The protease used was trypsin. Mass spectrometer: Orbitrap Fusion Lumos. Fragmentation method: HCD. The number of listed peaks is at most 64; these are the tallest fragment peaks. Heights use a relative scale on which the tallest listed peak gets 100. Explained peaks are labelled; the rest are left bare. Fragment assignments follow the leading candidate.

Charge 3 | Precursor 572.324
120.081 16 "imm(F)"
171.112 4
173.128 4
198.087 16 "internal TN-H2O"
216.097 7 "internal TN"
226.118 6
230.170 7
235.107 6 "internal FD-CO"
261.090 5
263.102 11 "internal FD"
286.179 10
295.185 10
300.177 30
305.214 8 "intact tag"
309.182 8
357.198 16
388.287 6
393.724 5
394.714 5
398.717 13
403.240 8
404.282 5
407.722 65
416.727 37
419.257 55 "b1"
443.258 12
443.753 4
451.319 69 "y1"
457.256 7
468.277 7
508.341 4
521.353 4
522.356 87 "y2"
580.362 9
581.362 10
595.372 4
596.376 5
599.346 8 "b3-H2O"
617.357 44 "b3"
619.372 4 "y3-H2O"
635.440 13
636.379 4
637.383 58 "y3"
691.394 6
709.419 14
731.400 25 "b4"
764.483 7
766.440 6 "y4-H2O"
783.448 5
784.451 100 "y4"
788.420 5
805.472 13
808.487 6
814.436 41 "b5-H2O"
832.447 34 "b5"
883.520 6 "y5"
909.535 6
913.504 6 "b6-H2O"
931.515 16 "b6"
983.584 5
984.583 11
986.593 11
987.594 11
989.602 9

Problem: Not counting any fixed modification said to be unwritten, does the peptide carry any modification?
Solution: Yes, as follows: a TMTpro tag on the N-terminus and a TMTpro tag on K10.

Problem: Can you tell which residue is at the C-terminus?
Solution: Lysine, K.

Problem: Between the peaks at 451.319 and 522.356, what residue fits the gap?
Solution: Between the peaks lies a gap of 71.037, matching alanine (A), for which the residue mass is 71.037.

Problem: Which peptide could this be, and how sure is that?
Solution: [TMTpro]-NPTNTVFDAK[TMTpro] (confident, 99%)

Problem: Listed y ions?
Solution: y1, y2, y3, y4 and y5.

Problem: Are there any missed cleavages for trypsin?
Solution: Missed cleavages: none.